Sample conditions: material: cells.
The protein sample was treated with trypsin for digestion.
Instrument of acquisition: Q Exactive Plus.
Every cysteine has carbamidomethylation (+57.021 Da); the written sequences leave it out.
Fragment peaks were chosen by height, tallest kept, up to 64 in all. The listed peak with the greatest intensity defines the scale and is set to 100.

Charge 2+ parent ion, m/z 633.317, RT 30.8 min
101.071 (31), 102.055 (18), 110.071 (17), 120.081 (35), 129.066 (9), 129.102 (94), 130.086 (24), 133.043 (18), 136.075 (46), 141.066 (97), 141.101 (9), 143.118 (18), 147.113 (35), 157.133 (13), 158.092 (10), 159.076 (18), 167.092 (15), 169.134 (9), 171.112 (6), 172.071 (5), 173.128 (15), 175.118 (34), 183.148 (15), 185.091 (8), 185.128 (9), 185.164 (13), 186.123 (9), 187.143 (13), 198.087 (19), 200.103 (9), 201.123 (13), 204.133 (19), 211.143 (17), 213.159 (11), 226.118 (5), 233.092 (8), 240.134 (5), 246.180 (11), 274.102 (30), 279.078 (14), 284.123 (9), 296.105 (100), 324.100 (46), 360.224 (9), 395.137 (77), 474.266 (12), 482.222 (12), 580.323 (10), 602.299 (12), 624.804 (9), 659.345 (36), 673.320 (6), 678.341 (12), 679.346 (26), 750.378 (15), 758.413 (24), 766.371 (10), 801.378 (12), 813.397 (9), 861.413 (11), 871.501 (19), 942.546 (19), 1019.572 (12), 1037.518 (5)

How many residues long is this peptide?
The peptide is 12 residues long.

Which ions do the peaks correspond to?
147.113 (y1), 204.133 (y2), 360.224 (y4), 474.266 (y5), 659.345 (y7), 758.413 (y8), 871.501 (y9), 324.100 (b2), 395.137 (b3), 129.102 (y1-H2O), 130.086 (y1-NH3), 186.123 (y2-H2O), 133.043 (a1), 296.105 (a2), 624.804 (precursor-NH3 2+), 101.071 (imm. Q), 136.075 (imm. Y)

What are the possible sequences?
CYALVGQNGVGK - confident

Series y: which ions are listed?
y1, y2, y4, y5, y7, y8 and y9.

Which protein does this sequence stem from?
ABC transporter domain-containing protein (PTTT1_LOCUS4384, A0A8J9TDT9), residues 13 to 24.